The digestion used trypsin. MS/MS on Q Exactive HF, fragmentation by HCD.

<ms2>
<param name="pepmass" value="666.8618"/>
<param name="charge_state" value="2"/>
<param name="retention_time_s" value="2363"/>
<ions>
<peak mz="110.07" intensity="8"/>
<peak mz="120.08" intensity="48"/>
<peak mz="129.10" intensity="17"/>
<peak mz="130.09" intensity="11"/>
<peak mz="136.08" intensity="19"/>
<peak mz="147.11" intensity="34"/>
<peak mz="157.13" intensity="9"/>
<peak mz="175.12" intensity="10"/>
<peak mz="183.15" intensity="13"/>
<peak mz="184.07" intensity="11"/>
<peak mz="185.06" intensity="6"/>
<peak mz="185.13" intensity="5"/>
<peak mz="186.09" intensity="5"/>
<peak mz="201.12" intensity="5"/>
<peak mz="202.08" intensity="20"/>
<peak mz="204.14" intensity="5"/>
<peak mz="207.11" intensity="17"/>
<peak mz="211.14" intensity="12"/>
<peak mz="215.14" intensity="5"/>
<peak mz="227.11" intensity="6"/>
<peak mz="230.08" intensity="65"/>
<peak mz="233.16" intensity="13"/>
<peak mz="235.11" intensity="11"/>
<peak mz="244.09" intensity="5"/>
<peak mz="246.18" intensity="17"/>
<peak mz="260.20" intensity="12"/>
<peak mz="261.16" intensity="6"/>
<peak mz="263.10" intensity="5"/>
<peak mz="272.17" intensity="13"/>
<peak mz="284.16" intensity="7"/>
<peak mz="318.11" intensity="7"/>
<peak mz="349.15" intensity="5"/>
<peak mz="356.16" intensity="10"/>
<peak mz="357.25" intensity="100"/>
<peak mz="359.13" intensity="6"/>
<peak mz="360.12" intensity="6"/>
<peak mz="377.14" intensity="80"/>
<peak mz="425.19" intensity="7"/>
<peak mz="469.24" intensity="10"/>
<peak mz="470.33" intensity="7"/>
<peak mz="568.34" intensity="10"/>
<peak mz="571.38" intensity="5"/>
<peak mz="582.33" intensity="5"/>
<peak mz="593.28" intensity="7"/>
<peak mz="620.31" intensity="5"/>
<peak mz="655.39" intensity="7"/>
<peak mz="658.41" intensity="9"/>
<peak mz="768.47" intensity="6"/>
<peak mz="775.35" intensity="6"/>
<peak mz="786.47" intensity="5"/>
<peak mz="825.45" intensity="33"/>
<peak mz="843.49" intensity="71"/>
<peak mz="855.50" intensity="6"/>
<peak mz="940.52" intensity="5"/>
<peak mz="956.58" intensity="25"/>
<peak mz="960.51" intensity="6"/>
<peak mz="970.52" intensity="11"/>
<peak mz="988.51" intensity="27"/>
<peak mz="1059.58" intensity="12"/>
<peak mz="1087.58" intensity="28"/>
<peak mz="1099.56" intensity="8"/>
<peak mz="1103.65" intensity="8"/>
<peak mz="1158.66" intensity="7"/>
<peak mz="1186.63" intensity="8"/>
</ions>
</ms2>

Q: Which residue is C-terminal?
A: K, that is, lysine.

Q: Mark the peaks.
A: 147.11 (y1 +K) | 260.20 (y2 +L) | 357.25 (y3 +P) | 470.33 (y4 +I) | 571.38 (y5 +T) | 658.41 (y6 +S) | 786.47 (y7 +Q) | 843.49 (y8 +G) | 956.58 (y9 +I) | 1103.65 (y10 +F) | 230.08 (b2 +ND) | 377.14 (b3 +F) | 129.10 (y1-H2O) | 130.09 (y1-NH3) | 359.13 (b3-H2O) | 360.12 (b3-NH3) | 202.08 (a2) | 349.15 (a3) | 183.15 (internal IP-CO) | 186.09 (internal GQ) | 211.14 (internal IP) | 215.14 (internal TI) | 233.16 (internal FI-CO) | 235.11 (internal DF-CO) | 261.16 (internal FI) | 263.10 (internal DF) | 120.08 (immonium F)

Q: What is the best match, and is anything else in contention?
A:
  NDFIGQSTIPLK	secure